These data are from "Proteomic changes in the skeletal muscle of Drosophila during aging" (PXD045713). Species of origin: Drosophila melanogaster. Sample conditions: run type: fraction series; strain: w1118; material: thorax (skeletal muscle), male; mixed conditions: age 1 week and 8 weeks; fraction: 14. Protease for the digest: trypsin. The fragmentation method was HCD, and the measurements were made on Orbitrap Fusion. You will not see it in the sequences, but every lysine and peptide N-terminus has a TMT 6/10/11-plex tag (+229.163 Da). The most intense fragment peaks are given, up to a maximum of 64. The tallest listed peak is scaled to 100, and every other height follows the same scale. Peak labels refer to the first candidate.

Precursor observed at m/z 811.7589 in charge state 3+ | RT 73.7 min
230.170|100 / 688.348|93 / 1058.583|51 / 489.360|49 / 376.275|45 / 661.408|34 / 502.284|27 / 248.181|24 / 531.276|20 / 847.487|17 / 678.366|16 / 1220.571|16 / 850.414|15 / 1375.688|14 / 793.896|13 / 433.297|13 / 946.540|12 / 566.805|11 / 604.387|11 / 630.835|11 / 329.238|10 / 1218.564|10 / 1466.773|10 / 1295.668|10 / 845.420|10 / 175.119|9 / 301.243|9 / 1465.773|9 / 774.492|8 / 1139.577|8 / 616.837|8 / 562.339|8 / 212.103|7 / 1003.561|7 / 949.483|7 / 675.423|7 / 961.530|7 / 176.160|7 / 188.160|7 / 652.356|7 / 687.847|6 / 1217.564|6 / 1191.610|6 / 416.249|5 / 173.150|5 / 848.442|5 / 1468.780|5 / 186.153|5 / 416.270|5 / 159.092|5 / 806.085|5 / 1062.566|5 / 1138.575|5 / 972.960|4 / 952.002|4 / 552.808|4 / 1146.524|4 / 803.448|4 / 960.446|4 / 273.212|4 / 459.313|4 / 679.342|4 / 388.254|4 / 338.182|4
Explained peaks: 159.09 [imm W], 212.10 [int PN], 230.17 [tag ion], 376.28 [y1], 388.25 [a1], 416.25 [b1], 489.36 [y2], 502.28 [b4(2+)], 531.28 [b2], 566.81 [b5(2+)], 604.39 [y3], 630.84 [b6(2+)], 661.41 [y4], 679.34 [b7-H2O(2+)], 688.35 [b7(2+)], 793.90 [b9(2+)], 806.09 [p-NH3(3+)], 847.49 [y5], 952.00 [y12(2+)], 961.53 [y6], 972.96 [b12(2+)], 1003.56 [b4], 1058.58 [y7], 1375.69 [b7]
Candidates, best first:
1. WDKDEQDPNWGDLK: secure, 99%
PTMs: only the fixed ones; Molecular formula: C101[13C]12H168N23[15N]3O33; Theoretical neutral mass: 2432.2581 Da; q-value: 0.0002; Measured neutral mass: 2432.255 Da; Residues the ladder does not order: K3-D4